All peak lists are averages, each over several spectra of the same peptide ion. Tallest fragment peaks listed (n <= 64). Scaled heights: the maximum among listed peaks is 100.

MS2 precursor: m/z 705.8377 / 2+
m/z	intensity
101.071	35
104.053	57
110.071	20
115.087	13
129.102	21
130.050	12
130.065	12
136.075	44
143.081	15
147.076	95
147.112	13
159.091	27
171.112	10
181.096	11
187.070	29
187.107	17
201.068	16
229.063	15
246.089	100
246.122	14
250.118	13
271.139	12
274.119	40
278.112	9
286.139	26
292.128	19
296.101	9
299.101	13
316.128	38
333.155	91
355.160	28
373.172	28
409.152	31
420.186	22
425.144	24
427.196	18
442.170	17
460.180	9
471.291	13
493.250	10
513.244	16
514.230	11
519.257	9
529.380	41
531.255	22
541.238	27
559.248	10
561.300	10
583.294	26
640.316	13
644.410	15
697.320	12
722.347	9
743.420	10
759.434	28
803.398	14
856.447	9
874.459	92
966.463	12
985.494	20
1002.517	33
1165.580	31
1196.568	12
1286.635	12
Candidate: MNYQN[+0.9840]DDLRIK
Conf.: high, 99%
Elemental formula: C59H95N17O21S | Theoretical neutral mass: 1409.6609 Da | Matched intensity: 42% | Bonds covered: 8 of 10 | Source protein: Phospho-2-dehydro-3-deoxyheptonate aldolase, Phe-sensitive (aroG, P0AB91) | Species: Escherichia coli | Order taken from the database: L8-I10
Peak labels: immonium Q at 101.071, immonium M at 104.053, y1-H2O at 129.102, immonium Y at 136.075, y1 at 147.112, b2-NH3 at 229.063, b2 at 246.089, b3 at 409.152, y8-NH3 2+ at 493.250, y4 at 529.380, y9 2+ at 583.294, y10 2+ at 640.316, y5 at 644.410, precursor-NH3 2+ at 697.320, y6 at 759.434, y7-H2O at 856.447, y7 at 874.459, y8-NH3 at 985.494, y8 at 1002.517, y9 at 1165.580

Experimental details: The sample material stems from Escherichia coli. These are HCD spectra.